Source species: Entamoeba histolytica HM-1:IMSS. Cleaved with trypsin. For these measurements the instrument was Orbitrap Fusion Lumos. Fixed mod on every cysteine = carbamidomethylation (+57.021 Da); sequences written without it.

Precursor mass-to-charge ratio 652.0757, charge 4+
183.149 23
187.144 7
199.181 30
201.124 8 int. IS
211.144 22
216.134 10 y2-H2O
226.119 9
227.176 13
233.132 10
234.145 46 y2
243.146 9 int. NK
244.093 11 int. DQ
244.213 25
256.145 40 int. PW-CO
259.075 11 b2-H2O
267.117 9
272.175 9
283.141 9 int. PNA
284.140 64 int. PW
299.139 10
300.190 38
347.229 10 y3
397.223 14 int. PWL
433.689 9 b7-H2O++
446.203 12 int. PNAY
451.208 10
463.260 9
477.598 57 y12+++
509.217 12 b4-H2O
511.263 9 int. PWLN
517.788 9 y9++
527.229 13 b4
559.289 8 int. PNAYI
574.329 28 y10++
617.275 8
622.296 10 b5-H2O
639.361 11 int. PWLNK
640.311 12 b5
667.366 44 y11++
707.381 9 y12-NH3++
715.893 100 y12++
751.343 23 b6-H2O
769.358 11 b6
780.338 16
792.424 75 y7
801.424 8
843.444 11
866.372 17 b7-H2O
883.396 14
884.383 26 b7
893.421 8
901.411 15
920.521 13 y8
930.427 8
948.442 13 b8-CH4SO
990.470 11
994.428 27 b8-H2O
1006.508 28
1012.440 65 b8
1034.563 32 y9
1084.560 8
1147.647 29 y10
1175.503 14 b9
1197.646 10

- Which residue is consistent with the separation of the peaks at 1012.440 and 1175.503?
  They sit 163.063 apart, and that matches tyrosine (Y) (residue mass 163.063).

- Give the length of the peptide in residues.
  The peptide has 21 residues.

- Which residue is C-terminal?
  Residue: lysine (K).

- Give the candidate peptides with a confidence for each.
  1. EM(+15.99)LHLEDQYPWLNKPNAYISK (99%)